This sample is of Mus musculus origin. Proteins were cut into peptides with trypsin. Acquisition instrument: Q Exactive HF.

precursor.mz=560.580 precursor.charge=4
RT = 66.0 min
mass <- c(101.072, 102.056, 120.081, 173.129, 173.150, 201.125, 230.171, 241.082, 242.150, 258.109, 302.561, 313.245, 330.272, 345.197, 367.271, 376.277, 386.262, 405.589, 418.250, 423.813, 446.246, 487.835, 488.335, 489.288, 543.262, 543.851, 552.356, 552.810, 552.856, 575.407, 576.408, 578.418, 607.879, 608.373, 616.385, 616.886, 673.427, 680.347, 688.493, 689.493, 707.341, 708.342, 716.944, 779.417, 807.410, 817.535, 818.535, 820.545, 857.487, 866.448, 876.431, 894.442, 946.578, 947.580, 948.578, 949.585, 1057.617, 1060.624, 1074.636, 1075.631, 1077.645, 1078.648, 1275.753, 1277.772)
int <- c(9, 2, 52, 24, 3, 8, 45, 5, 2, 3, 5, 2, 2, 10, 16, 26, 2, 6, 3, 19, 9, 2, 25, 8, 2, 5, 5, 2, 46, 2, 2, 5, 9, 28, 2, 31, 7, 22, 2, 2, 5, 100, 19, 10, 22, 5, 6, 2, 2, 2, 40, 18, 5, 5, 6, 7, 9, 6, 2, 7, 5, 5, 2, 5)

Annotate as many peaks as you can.
101.072 immonium Q
102.056 immonium E
120.081 immonium F
173.129 int. SL-CO
201.125 int. SL
230.171 cleaved tag
242.150 int. LQ
258.109 int. QE
345.197 b1
367.271 y2²⁺
376.277 y1
418.250 a2
423.813 y3²⁺
446.246 b2
488.335 y4²⁺
543.262 b3-H2O
543.851 y5-H2O²⁺
552.856 y5²⁺
607.879 y6-H2O²⁺
608.373 y6-NH3²⁺
616.886 y6²⁺
673.427 y7²⁺
680.347 a4
708.342 b4
716.944 y8²⁺
779.417 a5
807.410 b5
866.448 a6
876.431 b6-H2O
894.442 b6

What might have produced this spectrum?
  (tmt)-DTDFVSLQEELK(tmt)K(tmt), very strong, 99%

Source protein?
Sarcolemmal membrane-associated protein (Slmap, Q3URD3), residues 616 to 628.

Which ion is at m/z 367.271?
Peak at m/z 367.271, assigned y2²⁺: the last 2 residues (KK), charge 2+.